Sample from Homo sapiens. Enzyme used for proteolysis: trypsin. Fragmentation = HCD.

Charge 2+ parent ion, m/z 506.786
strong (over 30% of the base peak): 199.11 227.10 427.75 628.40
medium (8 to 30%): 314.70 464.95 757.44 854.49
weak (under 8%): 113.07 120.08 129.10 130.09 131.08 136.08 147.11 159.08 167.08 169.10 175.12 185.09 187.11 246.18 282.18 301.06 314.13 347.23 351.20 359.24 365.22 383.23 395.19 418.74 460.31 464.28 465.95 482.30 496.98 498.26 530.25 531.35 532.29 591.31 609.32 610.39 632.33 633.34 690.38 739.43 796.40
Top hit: ASPQ(deam)PALTVK (almost certain, 99%)
Mods: deamidation on Q4; Elemental formula: C45H77N11O15; Monoisotopic mass: 1011.5601 Da; Share of listed intensity explained: 83%; Bonds covered: 8 of 9; Protein match: Uncharacterized protein C19orf47 (C19orf47, Q8N9M1); Measured neutral mass: 1011.557 Da; Residues the ladder does not order: A1-S2
Explained peaks:
147.11	y1
246.18	y2
347.23	y3
460.31	y4
531.35	y5
628.40	y6
314.70	y6++
757.44	y7
854.49	y8
427.75	y8++
159.08	b2
129.10	y1-H2O
130.09	y1-NH3
610.39	y6-H2O
739.43	y7-H2O
418.74	y8-H2O++
131.08	a2
167.08	internal SP-H2O
169.10	internal PA
185.09	internal SP
199.11	internal PQ(deam)-CO
227.10	internal PQ(deam)
282.18	internal PAL
314.13	internal SPQ(deam)
383.23	internal PALT
395.19	internal PQ(deam)PA
482.30	internal PALTV
609.32	internal PQ(deam)PALT